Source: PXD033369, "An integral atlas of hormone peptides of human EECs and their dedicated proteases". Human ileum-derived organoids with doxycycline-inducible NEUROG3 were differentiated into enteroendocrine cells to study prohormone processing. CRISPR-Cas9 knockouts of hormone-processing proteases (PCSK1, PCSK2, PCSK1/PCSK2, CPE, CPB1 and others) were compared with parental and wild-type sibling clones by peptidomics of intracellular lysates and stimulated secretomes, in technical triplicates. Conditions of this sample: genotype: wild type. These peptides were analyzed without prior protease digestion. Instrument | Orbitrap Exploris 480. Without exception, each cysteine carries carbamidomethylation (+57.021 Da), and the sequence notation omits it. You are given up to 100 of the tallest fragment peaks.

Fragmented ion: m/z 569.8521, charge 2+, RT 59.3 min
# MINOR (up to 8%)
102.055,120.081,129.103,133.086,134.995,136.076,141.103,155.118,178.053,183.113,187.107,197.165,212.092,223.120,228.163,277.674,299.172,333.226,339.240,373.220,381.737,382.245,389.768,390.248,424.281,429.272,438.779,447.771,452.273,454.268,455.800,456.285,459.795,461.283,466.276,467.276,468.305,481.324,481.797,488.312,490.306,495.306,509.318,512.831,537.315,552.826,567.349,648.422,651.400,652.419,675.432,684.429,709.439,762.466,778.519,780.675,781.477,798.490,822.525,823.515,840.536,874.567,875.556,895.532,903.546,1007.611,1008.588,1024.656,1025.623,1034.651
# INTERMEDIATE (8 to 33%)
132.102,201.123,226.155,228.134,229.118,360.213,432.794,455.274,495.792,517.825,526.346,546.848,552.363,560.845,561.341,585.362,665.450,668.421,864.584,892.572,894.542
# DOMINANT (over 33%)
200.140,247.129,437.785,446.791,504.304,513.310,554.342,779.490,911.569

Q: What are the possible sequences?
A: NLARVPKLDL
Probability correct: 99%

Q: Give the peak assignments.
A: 132.102 (y1); 200.140 (a2); 226.155 (internal PK); 228.134 (b2); 229.118 (y2-H2O); 247.129 (y2); 277.674 (b5^2); 299.172 (b3); 339.240 (internal PKL); 360.213 (y3); 381.737 (b7-NH3^2); 390.248 (b7^2); 437.785 (b8-H2O^2); 446.791 (b8^2); 447.771 (y8-NH3^2); 454.268 (internal PKLD); 455.274 (b4); 456.285 (y8^2); 481.324 (internal RVPK); 488.312 (y4); 495.792 (b9-NH3^2); 504.304 (b9^2); 512.831 (y9^2); 526.346 (a5); 537.315 (b5-NH3); 554.342 (b5); 560.845 (precursor-H2O^2); 561.341 (precursor-NH3^2); 567.349 (y5-H2O); 585.362 (y5); 651.400 (b6); 684.429 (y6); 762.466 (b7-NH3); 779.490 (b7); 822.525 (y7-H2O); 840.536 (y7); 864.584 (a8); 874.567 (b8-H2O); 875.556 (b8-NH3); 892.572 (b8); 894.542 (y8-NH3); 911.569 (y8); 1007.611 (b9); 1024.656 (y9)

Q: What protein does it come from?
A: Secretogranin-1 (CHGB, P05060), residues 588 to 597.

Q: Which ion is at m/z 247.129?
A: The m/z 247.129 peak is y2, meaning the last 2 residues (DL), charge 1+.

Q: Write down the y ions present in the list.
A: y1, y2, y3, y4, y5, y6, y7, y8 and y9.